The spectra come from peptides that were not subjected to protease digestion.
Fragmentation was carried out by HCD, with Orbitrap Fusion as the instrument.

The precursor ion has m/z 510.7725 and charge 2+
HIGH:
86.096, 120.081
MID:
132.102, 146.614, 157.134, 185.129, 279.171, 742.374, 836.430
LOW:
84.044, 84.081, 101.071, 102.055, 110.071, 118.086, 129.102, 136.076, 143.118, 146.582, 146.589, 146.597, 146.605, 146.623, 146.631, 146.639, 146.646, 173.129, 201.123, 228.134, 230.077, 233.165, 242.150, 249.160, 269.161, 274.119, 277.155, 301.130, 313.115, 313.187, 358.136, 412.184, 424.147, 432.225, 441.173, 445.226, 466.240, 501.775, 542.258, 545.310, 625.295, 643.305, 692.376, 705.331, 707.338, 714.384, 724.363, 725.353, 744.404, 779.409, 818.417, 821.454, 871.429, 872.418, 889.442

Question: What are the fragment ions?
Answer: y1 +L = 132.102; y2 +F = 279.171; b2 +AL = 185.129; b3 +Q = 313.187; b5 +ND = 542.258; b6 +T = 643.305; b7 +V = 742.374; b8 +F = 889.442; b6-18 = 625.295; b7-18 = 724.363; b7-17 = 725.353; b8-18 = 871.429; b8-17 = 872.418; a2 = 157.134; a7 = 714.384; TV-28 internal = 173.129; TV internal = 201.123; ND internal = 230.077; QND internal = 358.136; Imm-Q-17 = 84.044; Imm-L/I = 86.096; Imm-Q = 101.071; Imm-F = 120.081

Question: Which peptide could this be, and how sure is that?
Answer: ALQNDTVFL (confidence 99%)
Probably mixed in: ALGSFIYHL (2+), giving b3 = 242.150; y2 = 269.161; y3 = 432.225; y4 = 545.310; y5 = 692.376; y6 = 779.409; y7 = 836.430